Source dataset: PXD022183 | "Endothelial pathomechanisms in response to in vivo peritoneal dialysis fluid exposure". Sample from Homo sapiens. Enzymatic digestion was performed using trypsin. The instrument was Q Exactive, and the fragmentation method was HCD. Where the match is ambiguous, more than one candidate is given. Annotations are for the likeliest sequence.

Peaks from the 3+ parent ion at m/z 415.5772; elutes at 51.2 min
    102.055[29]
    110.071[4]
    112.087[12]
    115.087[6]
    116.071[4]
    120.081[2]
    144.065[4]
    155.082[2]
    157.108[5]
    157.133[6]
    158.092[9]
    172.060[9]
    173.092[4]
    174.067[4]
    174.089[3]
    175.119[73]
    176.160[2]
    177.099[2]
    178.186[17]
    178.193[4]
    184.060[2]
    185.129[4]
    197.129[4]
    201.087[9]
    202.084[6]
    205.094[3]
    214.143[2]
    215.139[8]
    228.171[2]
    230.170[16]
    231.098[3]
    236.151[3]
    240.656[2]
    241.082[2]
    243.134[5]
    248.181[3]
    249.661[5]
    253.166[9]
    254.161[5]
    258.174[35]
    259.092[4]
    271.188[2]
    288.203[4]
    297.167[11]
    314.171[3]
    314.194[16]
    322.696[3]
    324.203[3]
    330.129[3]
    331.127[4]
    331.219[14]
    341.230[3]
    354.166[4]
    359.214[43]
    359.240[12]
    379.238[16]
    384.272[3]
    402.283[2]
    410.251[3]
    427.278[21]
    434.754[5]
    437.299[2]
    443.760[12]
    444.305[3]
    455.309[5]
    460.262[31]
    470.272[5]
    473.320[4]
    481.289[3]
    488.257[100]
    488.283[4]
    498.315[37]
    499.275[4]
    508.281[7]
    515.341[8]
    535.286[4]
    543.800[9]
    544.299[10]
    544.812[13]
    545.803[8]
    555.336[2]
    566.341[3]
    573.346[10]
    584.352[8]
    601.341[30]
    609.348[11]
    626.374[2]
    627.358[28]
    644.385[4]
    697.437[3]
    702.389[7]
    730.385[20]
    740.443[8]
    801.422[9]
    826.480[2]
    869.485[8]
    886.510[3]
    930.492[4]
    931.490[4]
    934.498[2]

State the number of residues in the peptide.
8 residues in total.

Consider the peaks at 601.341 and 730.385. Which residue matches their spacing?
Subtraction gives 129.044, which matches the residue mass of glutamate (E) (129.043).

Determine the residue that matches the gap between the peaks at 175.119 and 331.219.
gap=156.100; residue=arginine (R); residue mass=156.101

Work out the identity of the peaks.
175.119 (y1+ +R); 331.219 (y2+ +R); 444.305 (y3+ +L); 515.341 (y4+ +A); 258.174 (y4++); 644.385 (y5+ +E); 322.696 (y5++); 379.238 (y6++ +L); 886.510 (y7+ +E); 443.760 (y7++); 359.214 (b1+ +[TMT6plex]-E); 488.257 (b2+ +E); 601.341 (b3+ +L); 730.385 (b4+ +E); 801.422 (b5+ +A); 157.108 (y1-H2O+); 158.092 (y1-NH3+); 314.194 (y2-NH3+); 427.278 (y3-NH3+); 214.143 (y3-NH3++); 498.315 (y4-NH3+); 249.661 (y4-NH3++); 626.374 (y5-H2O+); 627.358 (y5-NH3+); 740.443 (y6-NH3+); 869.485 (y7-NH3+); 434.754 (y7-H2O++); 460.262 (a2+); 573.346 (a3+); 702.389 (a4+); 157.133 (int AL-CO); 173.092 (int EA-CO); 185.129 (int AL); 201.087 (int EA); 215.139 (int EL-CO); 243.134 (int EL); 314.171 (int LEA); 341.230 (int ALR); 470.272 (int EALR); 102.055 (Imm-E); 112.087 (Imm-R-NH3); 230.170 (tag ion)

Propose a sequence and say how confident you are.
[TMT6plex]-EELEALRR (almost certain)

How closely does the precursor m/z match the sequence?
Using the theoretical m/z of 415.5769, one obtains an error of +0.8 ppm.